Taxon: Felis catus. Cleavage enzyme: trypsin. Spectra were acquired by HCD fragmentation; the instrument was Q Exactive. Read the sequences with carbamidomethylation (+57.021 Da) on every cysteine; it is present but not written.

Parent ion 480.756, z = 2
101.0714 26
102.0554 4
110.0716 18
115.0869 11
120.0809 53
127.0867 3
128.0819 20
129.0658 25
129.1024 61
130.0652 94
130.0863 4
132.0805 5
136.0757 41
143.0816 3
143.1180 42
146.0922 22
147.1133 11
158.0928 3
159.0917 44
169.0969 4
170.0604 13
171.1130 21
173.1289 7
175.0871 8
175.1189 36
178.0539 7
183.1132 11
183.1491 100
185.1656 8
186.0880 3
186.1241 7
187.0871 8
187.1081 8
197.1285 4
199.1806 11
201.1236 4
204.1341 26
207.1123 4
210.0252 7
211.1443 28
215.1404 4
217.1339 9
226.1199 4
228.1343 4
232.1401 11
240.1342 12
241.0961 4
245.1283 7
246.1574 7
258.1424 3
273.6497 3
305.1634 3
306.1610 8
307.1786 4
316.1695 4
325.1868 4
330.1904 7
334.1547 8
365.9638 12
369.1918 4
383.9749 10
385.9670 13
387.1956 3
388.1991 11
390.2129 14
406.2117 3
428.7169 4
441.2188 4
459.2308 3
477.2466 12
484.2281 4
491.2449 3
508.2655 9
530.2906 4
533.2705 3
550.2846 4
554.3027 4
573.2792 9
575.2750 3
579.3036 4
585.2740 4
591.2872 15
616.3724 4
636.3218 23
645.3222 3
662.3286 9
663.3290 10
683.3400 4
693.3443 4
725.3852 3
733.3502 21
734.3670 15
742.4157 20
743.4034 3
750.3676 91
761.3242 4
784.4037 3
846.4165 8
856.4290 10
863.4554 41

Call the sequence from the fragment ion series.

The precursor, m/z 480.756 with charge state 2+, has neutral mass 959.497 Da.

We read the y series from the C-terminus, starting from water plus a proton (19.018):
y1 175.1189: +156.1011 = R
y3 508.2655: +333.1466 = maybe F + W; order not shown
y4 579.3036: +71.0381 = A
y5 636.3218: +57.0182 = G
y6 750.3676: +114.0458 = N
y7 863.4554: +113.0878 = L/I
Going from the last y ion to the whole peptide (MH+): 97.05 = P

b series | from N-terminus | start H+ (1.007):
b2 211.1443: +210.1370 = maybe L/I + P; order not shown
b3 325.1868: +114.0425 = N

The steps fix PLNGA{333.1466}R, where a mass stands for residues that they leave open. Each L may be isoleucine.

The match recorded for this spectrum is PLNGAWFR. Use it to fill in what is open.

- WF: calculated 333.148, observed 333.1466
Whole peptide: calculated 959.498 Da, measured 959.497.

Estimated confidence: 0.99
Labelled peaks: y1 at 175.1189, y3 at 508.2655, y4 at 579.3036, y5 at 636.3218, y6 at 750.3676, y7 at 863.4554, b2 at 211.1443, b3 at 325.1868, y1-NH3 at 158.0928, y2-NH3 at 305.1634, y3-NH3 at 491.2449, b3-H2O at 307.1786, a2 at 183.1491, imm. F at 120.0809, imm. W at 159.0917